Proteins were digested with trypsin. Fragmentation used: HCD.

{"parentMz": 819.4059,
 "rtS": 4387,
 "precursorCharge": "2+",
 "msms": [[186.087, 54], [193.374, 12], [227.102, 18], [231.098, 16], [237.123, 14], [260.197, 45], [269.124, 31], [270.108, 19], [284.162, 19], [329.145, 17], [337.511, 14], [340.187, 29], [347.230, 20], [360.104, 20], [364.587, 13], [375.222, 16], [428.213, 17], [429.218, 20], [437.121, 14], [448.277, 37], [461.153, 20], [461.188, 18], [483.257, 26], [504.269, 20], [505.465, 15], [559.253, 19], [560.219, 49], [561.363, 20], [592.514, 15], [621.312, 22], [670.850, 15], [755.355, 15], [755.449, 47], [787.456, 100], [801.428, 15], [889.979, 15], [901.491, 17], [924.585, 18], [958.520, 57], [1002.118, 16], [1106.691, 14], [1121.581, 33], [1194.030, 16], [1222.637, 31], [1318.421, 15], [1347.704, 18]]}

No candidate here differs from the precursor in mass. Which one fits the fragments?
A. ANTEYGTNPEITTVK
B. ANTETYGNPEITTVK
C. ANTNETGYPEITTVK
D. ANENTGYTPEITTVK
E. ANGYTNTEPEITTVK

Option: B; peptide: ANTETYGNPEITTVK. Matched b and y ions per candidate: 7 for A, 9 for B, 6 for C, 5 for D and 5 for E.

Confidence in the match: 99%
Annotation: b_2 = 186.087 | b_3-H2O = 269.124 | b_3-NH3 = 270.108 | internal PEI = 340.187 | y_3 = 347.230 | y_4 = 448.277 | y_5 = 561.363 | y_7 = 787.456 | y_8 = 901.491 | y_9 = 958.520 | y_10 = 1121.581 | y_11 = 1222.637